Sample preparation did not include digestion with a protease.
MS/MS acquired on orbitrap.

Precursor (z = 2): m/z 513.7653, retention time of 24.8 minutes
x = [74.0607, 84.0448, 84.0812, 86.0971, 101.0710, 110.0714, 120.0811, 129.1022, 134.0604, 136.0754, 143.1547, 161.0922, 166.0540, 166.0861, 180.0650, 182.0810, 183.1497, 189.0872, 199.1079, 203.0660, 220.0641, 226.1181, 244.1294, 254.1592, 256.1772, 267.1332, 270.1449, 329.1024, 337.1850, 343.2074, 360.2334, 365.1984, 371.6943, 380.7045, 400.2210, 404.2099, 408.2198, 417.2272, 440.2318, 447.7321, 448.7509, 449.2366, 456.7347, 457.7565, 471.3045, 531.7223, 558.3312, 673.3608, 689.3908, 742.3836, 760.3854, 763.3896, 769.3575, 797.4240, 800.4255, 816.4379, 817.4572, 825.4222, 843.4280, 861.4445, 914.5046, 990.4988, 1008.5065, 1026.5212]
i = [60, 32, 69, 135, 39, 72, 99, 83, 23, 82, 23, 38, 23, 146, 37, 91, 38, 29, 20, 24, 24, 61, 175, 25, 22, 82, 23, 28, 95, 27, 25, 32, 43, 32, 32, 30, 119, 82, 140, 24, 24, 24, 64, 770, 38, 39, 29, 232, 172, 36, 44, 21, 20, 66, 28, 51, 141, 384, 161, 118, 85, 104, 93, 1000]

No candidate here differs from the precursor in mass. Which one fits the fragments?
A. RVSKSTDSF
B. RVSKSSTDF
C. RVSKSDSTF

The answer is C.

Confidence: near certain
Peak identities:
74.06 imm. T
84.08 imm. K-NH3
120.08 imm. F
166.09 y1
256.18 b2
267.13 y2
337.19 b6(2+)
343.21 b3
371.69 b7-H2O(2+)
380.70 b7(2+)
471.30 b4
558.33 b5
673.36 b6
742.38 b7-H2O
760.39 b7
843.43 b8-H2O
861.44 b8
1026.52 precursor